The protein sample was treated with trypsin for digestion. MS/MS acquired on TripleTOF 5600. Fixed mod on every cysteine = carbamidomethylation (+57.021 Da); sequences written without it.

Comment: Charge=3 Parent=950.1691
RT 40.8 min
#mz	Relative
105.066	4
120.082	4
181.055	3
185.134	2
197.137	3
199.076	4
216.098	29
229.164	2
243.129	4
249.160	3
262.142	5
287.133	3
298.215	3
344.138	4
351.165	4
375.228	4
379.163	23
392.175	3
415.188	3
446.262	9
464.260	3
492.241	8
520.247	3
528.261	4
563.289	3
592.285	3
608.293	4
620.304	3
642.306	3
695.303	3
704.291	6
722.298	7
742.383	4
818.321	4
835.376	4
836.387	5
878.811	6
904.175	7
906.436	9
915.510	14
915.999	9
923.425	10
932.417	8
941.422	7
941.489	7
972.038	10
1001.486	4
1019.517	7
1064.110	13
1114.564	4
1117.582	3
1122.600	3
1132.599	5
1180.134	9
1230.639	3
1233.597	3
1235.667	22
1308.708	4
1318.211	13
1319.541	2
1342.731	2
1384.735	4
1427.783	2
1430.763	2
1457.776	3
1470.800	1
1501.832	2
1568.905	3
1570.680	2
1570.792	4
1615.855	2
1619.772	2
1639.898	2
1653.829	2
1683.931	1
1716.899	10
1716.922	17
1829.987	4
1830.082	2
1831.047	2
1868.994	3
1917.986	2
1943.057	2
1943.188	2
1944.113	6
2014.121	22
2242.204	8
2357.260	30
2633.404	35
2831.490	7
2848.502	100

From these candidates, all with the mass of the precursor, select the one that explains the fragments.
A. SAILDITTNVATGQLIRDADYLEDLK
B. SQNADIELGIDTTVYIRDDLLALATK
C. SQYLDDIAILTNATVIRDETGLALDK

Answer: C

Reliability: 99%
Identified fragments: 216.098: b2+, 262.142: y2+, 287.133: int(TNA), 298.215: int(IAI), 351.165: a3+, 375.228: y3+, 379.163: b3+, 446.262: y4+, 492.241: b4+, 704.291: b6-H2O+, 722.298: b6+, 835.376: b7+, 906.436: b8+, 915.510: y17++, 972.038: y18++, 1001.486: b9-H2O+, 1019.517: b9+, 1064.110: y20++, 1114.564: b10-H2O+, 1117.582: y10+, 1132.599: b10+, 1235.667: y23++, 1308.708: y24-NH3++, 1430.763: y13+, 1501.832: y14+, 1615.855: y15+, 1716.922: y16+, 1829.987: y17+, 1943.057: y18+, 2014.121: y19+, 2242.204: y21+, 2357.260: y22+, 2633.404: y24+, 2848.502: parent+